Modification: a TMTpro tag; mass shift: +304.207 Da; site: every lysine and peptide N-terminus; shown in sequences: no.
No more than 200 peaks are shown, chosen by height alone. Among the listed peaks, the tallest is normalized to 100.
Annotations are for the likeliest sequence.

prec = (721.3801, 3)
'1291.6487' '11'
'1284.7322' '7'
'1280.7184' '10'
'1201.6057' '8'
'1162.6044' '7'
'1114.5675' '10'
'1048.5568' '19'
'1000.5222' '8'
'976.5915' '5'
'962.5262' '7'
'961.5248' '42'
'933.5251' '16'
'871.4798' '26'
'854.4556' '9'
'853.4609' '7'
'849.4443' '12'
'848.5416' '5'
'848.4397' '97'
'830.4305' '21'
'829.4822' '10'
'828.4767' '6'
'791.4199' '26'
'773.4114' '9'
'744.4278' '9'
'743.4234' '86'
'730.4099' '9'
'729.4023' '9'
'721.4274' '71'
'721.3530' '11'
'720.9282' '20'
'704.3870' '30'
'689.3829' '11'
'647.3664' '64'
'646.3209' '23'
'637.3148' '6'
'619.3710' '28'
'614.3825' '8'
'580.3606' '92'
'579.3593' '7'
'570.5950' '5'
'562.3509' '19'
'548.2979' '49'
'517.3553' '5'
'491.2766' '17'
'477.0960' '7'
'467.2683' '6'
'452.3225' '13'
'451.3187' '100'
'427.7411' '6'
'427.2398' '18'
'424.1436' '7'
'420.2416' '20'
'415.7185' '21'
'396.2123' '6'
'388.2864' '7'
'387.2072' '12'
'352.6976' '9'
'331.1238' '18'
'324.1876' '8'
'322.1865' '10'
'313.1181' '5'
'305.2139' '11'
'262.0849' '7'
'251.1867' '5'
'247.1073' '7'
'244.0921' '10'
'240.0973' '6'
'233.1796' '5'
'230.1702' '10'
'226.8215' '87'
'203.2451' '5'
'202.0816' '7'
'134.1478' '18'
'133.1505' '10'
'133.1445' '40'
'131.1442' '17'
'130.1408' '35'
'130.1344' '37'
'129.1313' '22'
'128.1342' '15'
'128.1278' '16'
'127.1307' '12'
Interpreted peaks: 127.1307 (reporter ion), 128.1278 (reporter ion), 128.1342 (reporter ion), 129.1313 (reporter ion), 130.1344 (reporter ion), 130.1408 (reporter ion), 131.1442 (reporter ion), 133.1445 (reporter ion), 133.1505 (reporter ion), 134.1478 (reporter ion), 202.0816 (int SN), 244.0921 (int NE), 305.2139 (cleaved tag), 331.1238 (int SNE), 420.2416 (b_1+), 427.2398 (y_4-H2O++), 427.7411 (y_4-H2O++ M+1), 451.3187 (y_1+), 452.3225 (y_1+ M+1), 491.2766 (b_2+), 548.2979 (b_3+), 562.3509 (y_2-H2O+), 580.3606 (y_2+), 619.3710 (a_4+), 647.3664 (b_4+), 704.3870 (b_5+), 743.4234 (y_3+), 744.4278 (y_3+ M+1), 773.4114 (b_6-H2O+), 791.4199 (b_6+), 830.4305 (b_7-H2O+), 848.4397 (b_7+), 849.4443 (b_7+ M+1), 854.4556 (y_4-NH3+), 871.4798 (y_4+), 933.5251 (a_8+), 961.5248 (b_8+), 962.5262 (b_8+ M+1), 1000.5222 (y_5+), 1048.5568 (b_9+), 1114.5675 (y_6+), 1162.6044 (b_10+), 1201.6057 (y_7+), 1291.6487 (b_11+)
Plausible peptides:
* DAGVGSGISNEQYEK: confident, 99%
Modifications: only the fixed ones | Elemental formula: C80[13C]14H150N20[15N]4O33 | Precursor error: +1.7 ppm | Backbone bonds with an ion: 14 of 14 | Protein match: Alanine dehydrogenase (alaDH, Q6MKC3) | Position in protein: 38-52 | Protein's organism: Bdellovibrio bacteriovorus | Measured neutral mass: 2161.118 Da | Stretches of unproven order: none

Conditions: Sample species: Bdellovibrio bacteriovorus HD100. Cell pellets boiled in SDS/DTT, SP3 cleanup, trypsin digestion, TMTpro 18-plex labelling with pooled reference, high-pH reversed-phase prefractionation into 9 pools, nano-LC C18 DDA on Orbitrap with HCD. Sample details: strain: HD100 and K-12 MG1655; material: cell pellet; genotype: wild type; medium: Ca/HEPES buffer. The proteins had been digested by trypsin. MS instrument: Orbitrap Fusion Lumos.